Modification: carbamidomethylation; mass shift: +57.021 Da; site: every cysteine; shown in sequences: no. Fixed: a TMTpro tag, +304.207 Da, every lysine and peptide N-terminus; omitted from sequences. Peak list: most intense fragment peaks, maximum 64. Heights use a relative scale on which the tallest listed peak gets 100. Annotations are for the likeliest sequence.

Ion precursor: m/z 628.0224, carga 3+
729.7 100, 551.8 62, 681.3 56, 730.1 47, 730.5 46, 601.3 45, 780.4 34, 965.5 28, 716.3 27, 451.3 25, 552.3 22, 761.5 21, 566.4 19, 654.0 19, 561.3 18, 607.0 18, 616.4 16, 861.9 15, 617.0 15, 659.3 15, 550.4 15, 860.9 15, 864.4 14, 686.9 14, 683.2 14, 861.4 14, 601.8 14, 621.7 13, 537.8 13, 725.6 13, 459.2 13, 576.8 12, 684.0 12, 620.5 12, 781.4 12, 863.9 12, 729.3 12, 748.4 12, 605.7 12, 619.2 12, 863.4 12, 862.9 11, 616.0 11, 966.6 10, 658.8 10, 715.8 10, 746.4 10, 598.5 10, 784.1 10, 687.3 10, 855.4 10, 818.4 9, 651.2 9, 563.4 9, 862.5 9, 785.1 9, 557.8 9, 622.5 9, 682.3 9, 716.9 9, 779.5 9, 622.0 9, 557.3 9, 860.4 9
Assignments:
* 451.3 = y1 +K
* 566.4 = y2 +D
* 681.3 = y3 +D
* 780.4 = y4 +V
* 459.2 = y5++ +H
* 561.3 = y7++ +GF
* 761.5 = b4
* 818.4 = b5 +G
* 965.5 = b6 +F
* 551.8 = b7++ +H
* 601.3 = b8++ +V
* 658.8 = b9++ +D
* 716.3 = b10++ +D
* 781.4 = y4 13C
* 966.6 = b6 13C
Matches:
1. ITIEGFHVDDK, very strong, 99%
Calculated monoisotopic mass: 1881.0493 Da | Explained intensity: 34% | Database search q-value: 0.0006 | Residues the ladder does not order: I1-E4

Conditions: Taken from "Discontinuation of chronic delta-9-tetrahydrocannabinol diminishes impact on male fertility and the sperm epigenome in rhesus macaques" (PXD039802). Taxonomy: Macaca mulatta. The sample: run type: fraction series; material: seminal fluid; mixed conditions: pre-THC, moderate THC, heavy THC and post-discontinuation samples plus pooled reference. Proteolytic enzyme: trypsin. The mass spectrometer used for acquisition was Orbitrap Fusion. Low-resolution MS/MS; allow 0.5 m/z on fragment masses.